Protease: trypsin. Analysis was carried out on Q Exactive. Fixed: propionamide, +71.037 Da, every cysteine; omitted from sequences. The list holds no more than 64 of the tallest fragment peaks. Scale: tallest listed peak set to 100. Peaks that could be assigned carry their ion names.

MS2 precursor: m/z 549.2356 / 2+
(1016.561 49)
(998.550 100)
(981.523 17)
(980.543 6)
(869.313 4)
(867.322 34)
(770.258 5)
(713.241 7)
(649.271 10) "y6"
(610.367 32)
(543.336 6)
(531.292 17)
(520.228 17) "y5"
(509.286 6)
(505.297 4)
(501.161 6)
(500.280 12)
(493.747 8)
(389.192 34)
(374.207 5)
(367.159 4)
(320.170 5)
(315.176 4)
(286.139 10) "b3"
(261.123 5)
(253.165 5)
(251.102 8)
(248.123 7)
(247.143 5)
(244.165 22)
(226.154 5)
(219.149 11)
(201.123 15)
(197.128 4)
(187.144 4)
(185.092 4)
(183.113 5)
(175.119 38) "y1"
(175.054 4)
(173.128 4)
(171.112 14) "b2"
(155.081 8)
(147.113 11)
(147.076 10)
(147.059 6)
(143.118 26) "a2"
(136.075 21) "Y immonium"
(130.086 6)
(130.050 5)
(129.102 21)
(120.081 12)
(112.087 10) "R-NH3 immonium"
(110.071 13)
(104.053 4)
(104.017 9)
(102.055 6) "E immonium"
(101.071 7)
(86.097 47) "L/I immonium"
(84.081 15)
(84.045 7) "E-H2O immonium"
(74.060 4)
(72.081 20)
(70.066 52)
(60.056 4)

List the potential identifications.
GLDYEGGGCR
Probability correct: 99%

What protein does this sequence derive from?
Multifunctional procollagen lysine hydroxylase and glycosyltransferase LH3 (PLOD3, O60568), residues 683 to 692.

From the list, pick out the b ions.
b2 and b3.

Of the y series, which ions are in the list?
y1, y5 and y6.

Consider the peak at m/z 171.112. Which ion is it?
The ion b2 gives the peak at m/z 171.112; it corresponds to the first 2 residues (GL), charge 1+.